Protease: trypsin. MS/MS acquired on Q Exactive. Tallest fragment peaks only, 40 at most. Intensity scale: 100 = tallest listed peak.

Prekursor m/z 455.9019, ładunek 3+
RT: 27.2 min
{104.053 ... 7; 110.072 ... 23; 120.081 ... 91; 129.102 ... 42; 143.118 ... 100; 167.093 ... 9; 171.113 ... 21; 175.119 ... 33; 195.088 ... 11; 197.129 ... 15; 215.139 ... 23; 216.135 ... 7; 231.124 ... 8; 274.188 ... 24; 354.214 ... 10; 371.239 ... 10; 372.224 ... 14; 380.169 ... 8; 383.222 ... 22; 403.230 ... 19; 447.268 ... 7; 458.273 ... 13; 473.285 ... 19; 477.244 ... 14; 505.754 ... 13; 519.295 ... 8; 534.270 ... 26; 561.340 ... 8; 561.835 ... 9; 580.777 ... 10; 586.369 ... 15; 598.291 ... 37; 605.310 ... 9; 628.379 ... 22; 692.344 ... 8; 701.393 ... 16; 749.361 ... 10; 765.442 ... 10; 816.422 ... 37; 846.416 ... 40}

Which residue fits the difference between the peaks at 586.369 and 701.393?
Gap of 115.024 observed, consistent with residue mass 115.027 for aspartate (D).

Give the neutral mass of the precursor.
1364.684 Da; that is (m/z − 1.00728) times 3.

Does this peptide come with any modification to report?
Yes, it bears deamidation on N7.

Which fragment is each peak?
{"y1 +R": 175.119, "y5": 473.285, "y6 +L": 586.369, "y7 +D": 701.393, "y8 +N(deam)": 816.422, "y9^2 +H": 477.244, "y10^2 +G": 505.754, "y12^2 +GQ": 598.291, "b2 +AV": 171.113, "a2": 143.118, "int GQGH": 380.169, "imm H": 110.072}

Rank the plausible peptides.
- AVGQGHN(deam)DLGGLAR | almost certain

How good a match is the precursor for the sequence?
m/z (calc) = 455.9005; error = +3.1 ppm.

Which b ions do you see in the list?
b2.